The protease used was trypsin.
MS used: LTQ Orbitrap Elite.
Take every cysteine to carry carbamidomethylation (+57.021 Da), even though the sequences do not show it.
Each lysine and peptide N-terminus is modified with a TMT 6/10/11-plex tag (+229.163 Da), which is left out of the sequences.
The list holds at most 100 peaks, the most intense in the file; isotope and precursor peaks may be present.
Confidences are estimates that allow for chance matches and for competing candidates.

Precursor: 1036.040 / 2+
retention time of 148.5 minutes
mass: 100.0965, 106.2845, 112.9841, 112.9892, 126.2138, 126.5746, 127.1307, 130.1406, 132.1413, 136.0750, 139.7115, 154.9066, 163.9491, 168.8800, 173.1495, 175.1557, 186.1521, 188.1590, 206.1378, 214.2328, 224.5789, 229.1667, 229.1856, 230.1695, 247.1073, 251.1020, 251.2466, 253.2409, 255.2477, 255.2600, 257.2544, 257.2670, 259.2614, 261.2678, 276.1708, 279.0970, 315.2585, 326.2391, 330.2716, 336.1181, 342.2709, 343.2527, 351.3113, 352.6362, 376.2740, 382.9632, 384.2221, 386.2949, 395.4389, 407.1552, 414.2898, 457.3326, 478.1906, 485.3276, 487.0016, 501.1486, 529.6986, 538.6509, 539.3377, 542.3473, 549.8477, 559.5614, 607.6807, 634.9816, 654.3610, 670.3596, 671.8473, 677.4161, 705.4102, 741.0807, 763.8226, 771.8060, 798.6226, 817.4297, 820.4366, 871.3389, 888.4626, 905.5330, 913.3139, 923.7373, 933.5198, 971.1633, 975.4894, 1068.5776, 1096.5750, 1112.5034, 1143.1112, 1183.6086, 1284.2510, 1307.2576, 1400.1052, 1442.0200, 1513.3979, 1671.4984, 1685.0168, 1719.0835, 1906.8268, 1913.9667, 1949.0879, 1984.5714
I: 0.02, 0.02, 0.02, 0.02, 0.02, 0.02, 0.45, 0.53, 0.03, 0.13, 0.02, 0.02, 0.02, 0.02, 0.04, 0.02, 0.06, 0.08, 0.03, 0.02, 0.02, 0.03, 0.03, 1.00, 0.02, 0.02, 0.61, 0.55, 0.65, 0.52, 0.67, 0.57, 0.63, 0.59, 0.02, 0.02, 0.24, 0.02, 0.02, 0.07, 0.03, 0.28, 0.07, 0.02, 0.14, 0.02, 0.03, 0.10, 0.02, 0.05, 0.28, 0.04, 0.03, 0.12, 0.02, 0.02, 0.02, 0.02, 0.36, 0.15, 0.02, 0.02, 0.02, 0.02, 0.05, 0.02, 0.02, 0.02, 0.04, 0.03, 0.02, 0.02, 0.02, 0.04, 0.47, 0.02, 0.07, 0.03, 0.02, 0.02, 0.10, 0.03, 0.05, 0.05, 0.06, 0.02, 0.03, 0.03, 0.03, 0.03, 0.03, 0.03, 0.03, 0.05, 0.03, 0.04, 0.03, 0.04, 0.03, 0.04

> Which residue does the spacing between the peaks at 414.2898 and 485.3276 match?
The step is 71.0378; alanine (A) has residue mass 71.0371 and matches it.

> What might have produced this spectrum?
LAAGYDLYSAYDYK (0.99)

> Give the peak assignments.
376.2740 (y1 +K), 539.3377 (y2 +Y), 654.3610 (y3 +D), 817.4297 (y4 +Y), 888.4626 (y5 +A), 975.4894 (y6 +S), 343.2527 (b1 +L), 414.2898 (b2 +A), 485.3276 (b3 +A), 542.3473 (b4 +G), 705.4102 (b5 +Y), 820.4366 (b6 +D), 933.5198 (b7 +L), 1096.5750 (b8 +Y), 1183.6086 (b9 +S), 315.2585 (a1), 386.2949 (a2), 457.3326 (a3), 677.4161 (a5), 336.1181 (int(GYD)), 407.1552 (int(AGYD)), 136.0750 (imm. Y), 230.1695 (tag ion), 127.1307 (reporter ion), 130.1406 (reporter ion)

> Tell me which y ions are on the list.
y1, y2, y3, y4, y5 and y6.

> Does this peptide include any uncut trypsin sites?
It has none.

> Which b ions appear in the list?
b1, b2, b3, b4, b5, b6, b7, b8 and b9.

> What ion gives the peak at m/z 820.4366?
The signal at m/z 820.4366 is annotated b6: the first 6 residues (LAAGYD), charge 1+.